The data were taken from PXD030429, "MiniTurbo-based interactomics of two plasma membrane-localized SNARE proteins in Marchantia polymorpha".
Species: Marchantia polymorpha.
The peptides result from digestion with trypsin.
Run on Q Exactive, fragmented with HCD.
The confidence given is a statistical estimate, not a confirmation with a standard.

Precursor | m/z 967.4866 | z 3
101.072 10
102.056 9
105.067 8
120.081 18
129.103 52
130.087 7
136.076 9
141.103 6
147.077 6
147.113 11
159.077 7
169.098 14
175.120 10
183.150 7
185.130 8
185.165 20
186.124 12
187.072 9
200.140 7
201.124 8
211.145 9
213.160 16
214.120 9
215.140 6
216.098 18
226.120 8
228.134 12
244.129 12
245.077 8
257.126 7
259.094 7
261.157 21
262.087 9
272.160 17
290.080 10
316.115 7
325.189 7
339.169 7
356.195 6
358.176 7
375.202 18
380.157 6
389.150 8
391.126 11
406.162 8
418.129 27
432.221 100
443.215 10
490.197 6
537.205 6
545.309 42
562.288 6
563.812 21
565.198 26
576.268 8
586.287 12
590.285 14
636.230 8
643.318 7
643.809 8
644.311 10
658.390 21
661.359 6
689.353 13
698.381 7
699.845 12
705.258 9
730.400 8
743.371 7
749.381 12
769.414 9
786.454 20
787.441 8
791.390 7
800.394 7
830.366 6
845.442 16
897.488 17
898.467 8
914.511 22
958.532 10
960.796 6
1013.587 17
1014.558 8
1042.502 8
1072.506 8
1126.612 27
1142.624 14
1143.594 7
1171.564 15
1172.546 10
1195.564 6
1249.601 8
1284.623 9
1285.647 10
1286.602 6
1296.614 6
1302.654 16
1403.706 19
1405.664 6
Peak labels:
147.113 → y1 +K
261.157 → y2 +N
375.202 → y3 +N
432.221 → y4 +G
545.309 → y5 +L
658.390 → y6 +L
786.454 → y7 +Q
914.511 → y8 +Q
1013.587 → y9 +V
1142.624 → y10 +E
1302.654 → y11 +C[+57.0215]
1403.706 → y12 +T
213.160 → b2 +IV
698.381 → b6
1042.502 → b10
1171.564 → b11 +E
586.287 → b11++
1284.623 → b12 +I
699.845 → b13++ +N
749.381 → b14++ +V
129.103 → y1-H2O
130.087 → y1-NH3
244.129 → y2-NH3
358.176 → y3-NH3
769.414 → y7-NH3
897.488 → y8-NH3
643.318 → y11-NH3++
743.371 → y13-NH3++
800.394 → y14-NH3++
791.390 → b15-NH3++
185.165 → a2
159.077 → int(SA)
186.124 → int(NV-CO)
187.072 → int(GE)
200.140 → int(IN-CO)
201.124 → int(VT)
214.120 → int(NV)
216.098 → int(SAG)
228.134 → int(IN)
257.126 → int(QQ)
259.094 → int(EE)
262.087 → int(TC[+57.0215])
290.080 → int(C[+57.0215]E)
316.115 → int(GEE)
356.195 → int(VQQ)
389.150 → int(C[+57.0215]EV)
490.197 → int(VTC[+57.0215]E)
101.072 → immonium Q
102.056 → immonium E
Leading candidate: IVKDQNSAGEEINVTC[+57.0215]EVQQLLGNNK
Conf.: 99%
Runners-up: none
Modifications: carbamidomethylation on C16 | Chemical formula: C120H202N36O45S | Theoretical neutral mass: 2899.4345 Da | Backbone bonds with an ion: 18 of 25 | Observed mass: 2899.438 Da | Order not fixed by the main ion series: I1-V2, K3-N6, S7-E10